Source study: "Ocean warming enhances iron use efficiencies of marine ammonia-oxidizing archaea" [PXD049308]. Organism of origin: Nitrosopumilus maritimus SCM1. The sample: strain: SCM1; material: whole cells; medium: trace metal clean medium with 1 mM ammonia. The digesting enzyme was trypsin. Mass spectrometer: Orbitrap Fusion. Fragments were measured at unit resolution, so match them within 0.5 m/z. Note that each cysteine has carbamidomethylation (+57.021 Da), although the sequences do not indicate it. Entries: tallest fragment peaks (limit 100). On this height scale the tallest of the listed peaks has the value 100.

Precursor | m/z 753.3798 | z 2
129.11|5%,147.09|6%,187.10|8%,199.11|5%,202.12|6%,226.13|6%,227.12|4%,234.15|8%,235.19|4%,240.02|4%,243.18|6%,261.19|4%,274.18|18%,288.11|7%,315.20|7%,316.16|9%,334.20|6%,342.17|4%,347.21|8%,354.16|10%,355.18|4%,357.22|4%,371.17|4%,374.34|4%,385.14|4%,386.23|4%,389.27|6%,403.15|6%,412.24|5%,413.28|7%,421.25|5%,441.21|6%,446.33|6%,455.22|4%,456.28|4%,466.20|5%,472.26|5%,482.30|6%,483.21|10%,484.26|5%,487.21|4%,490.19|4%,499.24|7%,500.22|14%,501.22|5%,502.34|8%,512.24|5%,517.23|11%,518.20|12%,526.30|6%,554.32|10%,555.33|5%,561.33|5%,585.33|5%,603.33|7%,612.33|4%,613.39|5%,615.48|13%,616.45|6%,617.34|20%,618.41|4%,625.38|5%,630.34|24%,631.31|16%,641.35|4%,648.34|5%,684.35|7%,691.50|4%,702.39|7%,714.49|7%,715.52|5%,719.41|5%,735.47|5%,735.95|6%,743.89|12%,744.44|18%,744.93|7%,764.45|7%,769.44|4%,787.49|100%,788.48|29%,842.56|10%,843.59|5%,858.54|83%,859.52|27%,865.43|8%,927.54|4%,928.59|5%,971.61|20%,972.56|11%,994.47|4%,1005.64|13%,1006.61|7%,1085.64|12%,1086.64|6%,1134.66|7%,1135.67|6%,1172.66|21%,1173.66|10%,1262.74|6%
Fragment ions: 147.09 [y1 +K]; 234.15 [y2 +S]; 347.21 [y3 +L]; 446.33 [y4 +V]; 561.33 [y5 +D]; 787.49 [y7 +PE]; 858.54 [y8 +A]; 971.61 [y9 +L]; 1085.64 [y10 +N]; 1172.66 [y11 +S]; 187.10 [b2 +EG]; 334.20 [b3 +F]; 421.25 [b4 +S]; 648.34 [b6 +NL]; 719.41 [b7 +A]; 129.11 [y1-H2O]; 769.44 [y7-H2O]; 316.16 [b3-H2O]; 403.15 [b4-H2O]; 517.23 [b5-H2O]; 518.20 [b5-NH3]; 630.34 [b6-H2O]; 702.39 [b7-NH3]; 927.54 [b9-H2O]; 744.44 [prec-H2O++]; 788.48 [y7 isotope]; 859.52 [y8 isotope]; 972.56 [y9 isotope]; 1086.64 [y10 isotope]; 1173.66 [y11 isotope]
Top candidate: EGFSNLAPEDVLSK
Confidence in the match: confident, 99%
Could also be: none found
Theoretical neutral mass: 1504.7409 Da
Cleavages seen: 11 of 13
Protein: Endonuclease GajA/Old nuclease/RecF-like AAA domain-containing protein (Nmar_1398, A9A3N2)
Residues: 600-613
Measured neutral mass: 1504.745 Da